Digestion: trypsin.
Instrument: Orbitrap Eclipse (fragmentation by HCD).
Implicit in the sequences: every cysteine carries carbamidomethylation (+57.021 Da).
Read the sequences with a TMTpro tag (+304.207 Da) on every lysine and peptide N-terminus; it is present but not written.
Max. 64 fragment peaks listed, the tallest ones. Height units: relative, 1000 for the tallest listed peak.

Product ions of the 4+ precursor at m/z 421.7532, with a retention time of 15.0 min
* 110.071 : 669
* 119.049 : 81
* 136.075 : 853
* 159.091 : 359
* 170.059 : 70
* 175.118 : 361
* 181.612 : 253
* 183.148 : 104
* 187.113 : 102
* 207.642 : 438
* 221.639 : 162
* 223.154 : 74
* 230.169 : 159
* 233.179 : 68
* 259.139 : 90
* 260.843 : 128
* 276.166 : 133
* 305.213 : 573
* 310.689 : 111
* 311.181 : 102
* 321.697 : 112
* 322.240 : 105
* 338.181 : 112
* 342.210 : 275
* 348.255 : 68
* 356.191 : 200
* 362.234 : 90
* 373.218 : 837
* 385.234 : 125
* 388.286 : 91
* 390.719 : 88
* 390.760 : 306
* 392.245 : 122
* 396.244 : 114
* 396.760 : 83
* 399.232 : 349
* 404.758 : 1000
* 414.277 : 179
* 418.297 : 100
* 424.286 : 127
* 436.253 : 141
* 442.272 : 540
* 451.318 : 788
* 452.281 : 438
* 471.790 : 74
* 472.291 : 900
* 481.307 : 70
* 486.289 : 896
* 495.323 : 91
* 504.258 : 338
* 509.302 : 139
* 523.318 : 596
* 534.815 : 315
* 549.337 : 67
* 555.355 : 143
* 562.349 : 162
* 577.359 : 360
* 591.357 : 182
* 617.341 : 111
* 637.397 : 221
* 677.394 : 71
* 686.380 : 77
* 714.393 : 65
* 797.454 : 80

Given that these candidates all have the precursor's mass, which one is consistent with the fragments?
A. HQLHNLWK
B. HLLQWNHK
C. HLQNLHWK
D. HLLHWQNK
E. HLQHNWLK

Answer: C
Series b and y, matched ions: 6 for A, 5 for B, 9 for C, 5 for D and 6 for E.

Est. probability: 99%
Peaks accounted for: 110.071 (Imm-H) | 159.091 (Imm-W) | 221.639 (b1 2+) | 305.213 (cleaved tag) | 310.689 (y2-NH3 2+) | 342.210 (b3 2+) | 356.191 (internal LQN) | 390.719 (b4-NH3 2+) | 399.232 (b4 2+) | 414.277 (a1) | 442.272 (b1) | 451.318 (y1) | 555.355 (b2) | 617.341 (b7 2+) | 637.397 (y2) | 797.454 (b4)